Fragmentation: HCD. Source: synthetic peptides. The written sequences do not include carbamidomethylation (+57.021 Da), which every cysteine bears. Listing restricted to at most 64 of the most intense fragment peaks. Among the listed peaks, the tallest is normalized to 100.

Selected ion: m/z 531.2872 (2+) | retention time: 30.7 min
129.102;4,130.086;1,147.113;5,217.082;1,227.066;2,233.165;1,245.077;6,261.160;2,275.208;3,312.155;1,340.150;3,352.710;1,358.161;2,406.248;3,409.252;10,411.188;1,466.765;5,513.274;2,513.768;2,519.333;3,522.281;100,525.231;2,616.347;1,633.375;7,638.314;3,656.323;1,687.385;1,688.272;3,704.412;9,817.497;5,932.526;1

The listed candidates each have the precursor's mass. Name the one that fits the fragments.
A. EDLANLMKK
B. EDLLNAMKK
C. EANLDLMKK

A, sequence EDLANLMKK. The b and y ion matches total 14 for A, 12 for B and 7 for C.

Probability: 99%
What each peak is:
129.102	y1-H2O
130.086	y1-NH3
147.113	y1
217.082	a2
227.066	b2-H2O
245.077	b2
275.208	y2
340.150	b3-H2O
352.710	y6++
358.161	b3
406.248	y3
409.252	y7++
411.188	b4-H2O
466.765	y8++
519.333	y4
522.281	precursor-H2O++
525.231	b5-H2O
616.347	y5-NH3
633.375	y5
638.314	b6-H2O
656.323	b6
687.385	y6-NH3
704.412	y6
817.497	y7
932.526	y8